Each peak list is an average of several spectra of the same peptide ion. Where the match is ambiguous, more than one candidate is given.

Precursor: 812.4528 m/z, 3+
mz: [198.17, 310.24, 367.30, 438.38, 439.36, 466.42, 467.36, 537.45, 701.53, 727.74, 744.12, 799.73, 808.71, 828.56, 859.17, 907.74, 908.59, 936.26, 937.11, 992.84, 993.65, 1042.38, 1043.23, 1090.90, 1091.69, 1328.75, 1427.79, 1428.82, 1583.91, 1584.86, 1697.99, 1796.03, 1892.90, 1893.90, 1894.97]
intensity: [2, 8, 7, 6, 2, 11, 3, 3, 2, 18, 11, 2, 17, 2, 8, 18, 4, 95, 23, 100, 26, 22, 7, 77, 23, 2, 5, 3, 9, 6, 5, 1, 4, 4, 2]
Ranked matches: {"VGVPVLGVVENMSGLRQPLSDLR": "very likely"}
Monoisotopic mass: 2434.3366 Da | Share of listed intensity explained: 70% | Residues whose order the peaks leave open: V1-V3, N11-R16, Q17-R23
Ions assigned:
ion	m/z
b10-H2O++	466.42
a6	537.45
y20+++	727.74
y13++	744.12
y14++	808.71
y7	828.56
y16++	907.74
y17++	936.26
y18++	992.84
y19++	1042.38
y20++	1090.90
y15-NH3	1697.99

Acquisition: Material from Zea mays was analysed. MS/MS fragmentation: HCD. Fragment masses are of low resolution, good to about 0.5 m/z.